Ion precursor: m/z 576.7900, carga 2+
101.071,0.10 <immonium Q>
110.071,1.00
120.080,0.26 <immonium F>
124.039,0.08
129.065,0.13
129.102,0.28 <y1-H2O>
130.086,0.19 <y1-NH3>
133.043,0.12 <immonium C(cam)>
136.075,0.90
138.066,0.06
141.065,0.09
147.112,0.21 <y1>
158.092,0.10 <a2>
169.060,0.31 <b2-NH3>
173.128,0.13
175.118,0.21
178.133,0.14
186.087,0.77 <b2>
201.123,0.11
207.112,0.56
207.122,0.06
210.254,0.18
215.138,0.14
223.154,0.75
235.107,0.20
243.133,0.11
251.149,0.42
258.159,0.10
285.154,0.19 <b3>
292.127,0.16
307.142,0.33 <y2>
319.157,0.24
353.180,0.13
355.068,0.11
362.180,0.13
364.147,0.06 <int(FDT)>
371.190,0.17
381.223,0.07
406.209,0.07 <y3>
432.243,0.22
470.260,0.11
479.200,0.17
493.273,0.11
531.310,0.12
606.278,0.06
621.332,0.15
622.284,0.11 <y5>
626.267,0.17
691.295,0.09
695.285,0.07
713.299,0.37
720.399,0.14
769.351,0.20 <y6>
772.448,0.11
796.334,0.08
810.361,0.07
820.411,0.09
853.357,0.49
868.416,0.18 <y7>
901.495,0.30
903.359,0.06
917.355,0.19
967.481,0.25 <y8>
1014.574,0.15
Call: GQVVFDTVC(cam)K
Estimated confidence: 0.99
Alternatives: none
PTMs: carbamidomethylation on C9; Precursor mass error: +0.8 ppm; Explained intensity: 28%; Cleavages seen: 7 of 9
Probably co-isolated: HIEIQVLGDK/2 at m/z 576.32, with 251.149 (b2) | 319.157 (y3) | 432.243 (y4) | 493.273 (b4) | 531.310 (y5) | 621.332 (b5) | 720.399 (b6) | 772.448 (y7) | 901.495 (y8) | 1014.574 (y9)

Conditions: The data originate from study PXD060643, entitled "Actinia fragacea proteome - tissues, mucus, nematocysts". The sample was sourced from Actinia fragacea. Enzymatic digestion was performed using trypsin. The spectra were recorded on Q Exactive HF.